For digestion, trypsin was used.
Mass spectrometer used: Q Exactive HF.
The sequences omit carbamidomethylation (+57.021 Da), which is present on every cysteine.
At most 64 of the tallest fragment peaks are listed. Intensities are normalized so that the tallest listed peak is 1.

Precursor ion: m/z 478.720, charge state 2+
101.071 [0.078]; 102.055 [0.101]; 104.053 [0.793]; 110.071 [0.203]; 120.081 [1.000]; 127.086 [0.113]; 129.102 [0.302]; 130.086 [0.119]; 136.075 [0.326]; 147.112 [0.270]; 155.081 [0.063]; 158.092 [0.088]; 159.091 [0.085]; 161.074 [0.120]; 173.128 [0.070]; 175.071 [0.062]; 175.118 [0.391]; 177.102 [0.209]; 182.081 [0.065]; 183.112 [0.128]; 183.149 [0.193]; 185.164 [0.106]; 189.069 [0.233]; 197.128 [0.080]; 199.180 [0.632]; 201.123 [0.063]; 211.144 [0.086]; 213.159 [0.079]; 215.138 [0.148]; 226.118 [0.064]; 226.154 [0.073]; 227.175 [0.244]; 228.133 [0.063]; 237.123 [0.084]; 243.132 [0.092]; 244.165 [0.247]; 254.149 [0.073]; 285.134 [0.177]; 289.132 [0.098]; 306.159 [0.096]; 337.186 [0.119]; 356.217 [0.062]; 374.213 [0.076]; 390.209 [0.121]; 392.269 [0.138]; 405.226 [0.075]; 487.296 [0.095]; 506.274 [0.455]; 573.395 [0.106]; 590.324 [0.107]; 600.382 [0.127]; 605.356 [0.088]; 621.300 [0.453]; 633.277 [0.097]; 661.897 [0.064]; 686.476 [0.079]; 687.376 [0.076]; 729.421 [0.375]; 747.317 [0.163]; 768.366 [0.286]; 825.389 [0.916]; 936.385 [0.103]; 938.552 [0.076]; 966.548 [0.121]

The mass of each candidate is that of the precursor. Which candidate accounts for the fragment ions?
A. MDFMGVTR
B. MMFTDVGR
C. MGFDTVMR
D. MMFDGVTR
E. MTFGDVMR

Choice C (MGFDTVMR).

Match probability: 0.99
Identified fragments: 120.081 = immonium F, 825.389 = y7, 104.053 = immonium M, 506.274 = y4, 621.300 = y5, 175.118 = y1, 768.366 = y6, 189.069 = b2, 183.112 = internal TV-H2O, 161.074 = a2, 289.132 = y2-NH3, 306.159 = y2, 158.092 = y1-NH3, 405.226 = y3, 173.128 = internal TV-CO, 201.123 = internal TV